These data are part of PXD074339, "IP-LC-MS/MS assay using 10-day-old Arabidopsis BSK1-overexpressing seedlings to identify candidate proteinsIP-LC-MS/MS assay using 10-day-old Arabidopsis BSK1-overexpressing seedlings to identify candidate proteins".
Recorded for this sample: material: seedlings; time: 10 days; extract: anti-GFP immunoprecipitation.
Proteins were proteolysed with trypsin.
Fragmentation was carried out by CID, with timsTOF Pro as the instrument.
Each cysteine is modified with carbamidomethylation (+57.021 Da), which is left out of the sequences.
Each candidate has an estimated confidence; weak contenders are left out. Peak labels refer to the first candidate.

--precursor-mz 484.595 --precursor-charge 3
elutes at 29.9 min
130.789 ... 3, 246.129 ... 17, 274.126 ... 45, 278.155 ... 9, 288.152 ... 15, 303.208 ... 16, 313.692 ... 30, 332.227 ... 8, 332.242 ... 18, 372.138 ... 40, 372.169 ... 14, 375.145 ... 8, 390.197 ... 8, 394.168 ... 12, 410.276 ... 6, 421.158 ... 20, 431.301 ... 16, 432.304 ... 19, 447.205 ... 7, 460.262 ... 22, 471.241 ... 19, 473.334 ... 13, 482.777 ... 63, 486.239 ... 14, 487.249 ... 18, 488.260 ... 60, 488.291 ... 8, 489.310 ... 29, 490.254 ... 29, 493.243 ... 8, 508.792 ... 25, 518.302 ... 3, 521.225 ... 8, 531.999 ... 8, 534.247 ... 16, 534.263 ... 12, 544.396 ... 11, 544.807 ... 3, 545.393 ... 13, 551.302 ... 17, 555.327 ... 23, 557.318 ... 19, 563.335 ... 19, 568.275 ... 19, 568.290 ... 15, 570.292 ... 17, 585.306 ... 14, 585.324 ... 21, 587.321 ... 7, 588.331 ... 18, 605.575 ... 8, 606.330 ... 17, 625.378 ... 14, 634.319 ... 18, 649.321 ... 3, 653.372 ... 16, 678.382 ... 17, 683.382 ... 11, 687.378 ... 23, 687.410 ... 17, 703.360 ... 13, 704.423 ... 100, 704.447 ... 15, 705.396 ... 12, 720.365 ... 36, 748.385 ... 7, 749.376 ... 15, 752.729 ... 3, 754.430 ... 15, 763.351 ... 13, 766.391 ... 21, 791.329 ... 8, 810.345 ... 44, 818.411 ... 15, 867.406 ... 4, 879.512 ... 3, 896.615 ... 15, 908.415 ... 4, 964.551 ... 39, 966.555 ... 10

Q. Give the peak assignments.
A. [(332.227, "y3"), (372.169, "b3-NH3"), (421.158, "int PYC"), (431.301, "y4"), (460.262, "a4"), (471.241, "b4-NH3"), (482.777, "y8(2+)"), (488.260, "b4"), (534.247, "int PYCI"), (544.396, "y5"), (557.318, "a5"), (568.275, "b5-NH3"), (585.306, "b5"), (687.378, "y6-NH3"), (704.423, "y6"), (748.385, "b6"), (908.415, "b7"), (964.551, "y8")]

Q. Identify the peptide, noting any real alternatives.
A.
1. KMEVPYCIVKGK	98%

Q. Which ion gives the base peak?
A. m/z 704.423 is y6: the last 6 residues (CIVKGK), charge 1+.